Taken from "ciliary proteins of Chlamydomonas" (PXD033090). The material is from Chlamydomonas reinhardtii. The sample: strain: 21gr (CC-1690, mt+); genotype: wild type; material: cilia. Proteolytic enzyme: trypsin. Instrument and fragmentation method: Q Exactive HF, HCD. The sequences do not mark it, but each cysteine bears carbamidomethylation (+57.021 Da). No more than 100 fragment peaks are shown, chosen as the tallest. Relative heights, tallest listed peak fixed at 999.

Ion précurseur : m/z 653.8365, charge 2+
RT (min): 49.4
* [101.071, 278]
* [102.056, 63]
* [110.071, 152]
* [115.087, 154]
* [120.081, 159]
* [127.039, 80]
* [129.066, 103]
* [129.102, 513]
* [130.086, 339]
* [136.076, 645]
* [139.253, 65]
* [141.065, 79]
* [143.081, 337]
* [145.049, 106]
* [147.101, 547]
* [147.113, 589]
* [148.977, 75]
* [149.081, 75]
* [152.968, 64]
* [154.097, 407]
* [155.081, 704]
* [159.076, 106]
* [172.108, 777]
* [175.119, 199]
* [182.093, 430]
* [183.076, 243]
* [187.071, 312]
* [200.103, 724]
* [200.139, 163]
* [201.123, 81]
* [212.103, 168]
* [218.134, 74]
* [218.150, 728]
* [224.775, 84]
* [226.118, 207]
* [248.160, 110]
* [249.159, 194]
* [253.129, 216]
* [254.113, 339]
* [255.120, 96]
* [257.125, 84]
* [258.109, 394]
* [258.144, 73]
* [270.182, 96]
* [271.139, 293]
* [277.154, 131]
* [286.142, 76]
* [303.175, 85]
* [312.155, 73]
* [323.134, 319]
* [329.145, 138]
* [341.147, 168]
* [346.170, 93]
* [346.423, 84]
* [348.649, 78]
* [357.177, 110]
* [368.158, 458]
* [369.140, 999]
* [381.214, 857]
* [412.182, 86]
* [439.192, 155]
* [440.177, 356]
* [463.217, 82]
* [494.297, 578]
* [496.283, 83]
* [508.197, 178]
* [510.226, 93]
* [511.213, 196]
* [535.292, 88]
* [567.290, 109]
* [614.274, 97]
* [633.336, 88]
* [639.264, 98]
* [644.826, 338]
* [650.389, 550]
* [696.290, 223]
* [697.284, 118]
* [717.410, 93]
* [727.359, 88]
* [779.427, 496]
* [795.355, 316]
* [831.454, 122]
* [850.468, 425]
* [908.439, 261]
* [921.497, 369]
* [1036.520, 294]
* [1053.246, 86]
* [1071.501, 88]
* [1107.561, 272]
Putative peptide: QAADAAEGVLYAK, 0.99
Chemical formula: C57H91N15O20 | Theoretical neutral mass: 1305.6565 Da | Error: +1.5 ppm | Intensity explained: 73% | Bonds covered: 10 of 12 | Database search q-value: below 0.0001 | Species: Chlamydomonas reinhardtii | Neutral mass: 1305.658 Da | Residues whose order the peaks leave open: Q1-A2, G8-V9
Fragment ions: 101.071 = a1+ | 102.056 = immonium E | 115.087 = int AA-CO | 129.102 = y1-H2O+ | 130.086 = y1-NH3+ | 136.076 = immonium Y | 143.081 = int AA | 147.113 = y1+ | 159.076 = int AD-CO | 172.108 = a2+ | 182.093 = b2-H2O+ | 183.076 = b2-NH3+ | 187.071 = int AD | 200.103 = b2+ | 200.139 = y2-H2O+ | 201.123 = y2-NH3+ | 218.150 = y2+ | 249.159 = int LY-CO | 253.129 = b3-H2O+ | 254.113 = b3-NH3+ | 258.109 = int AAD | 270.182 = int GVL | 271.139 = b3+ | 277.154 = int LY | 286.142 = int EGV | 329.145 = int AADA | 357.177 = int AEGV | 368.158 = b4-H2O+ | 369.140 = b4-NH3+ | 381.214 = y3+ | 439.192 = b5-H2O+ | 440.177 = b5-NH3+ | 494.297 = y4+ | 510.226 = b6-H2O+ | 511.213 = b6-NH3+ | 644.826 = prec-H2O++ | 650.389 = y6+ | 696.290 = b8-H2O+ | 697.284 = b8-NH3+ | 779.427 = y7+ | 795.355 = b9-H2O+ | 850.468 = y8+ | 908.439 = b10-H2O+ | 921.497 = y9+ | 1036.520 = y10+ | 1071.501 = b11-H2O+ | 1107.561 = y11+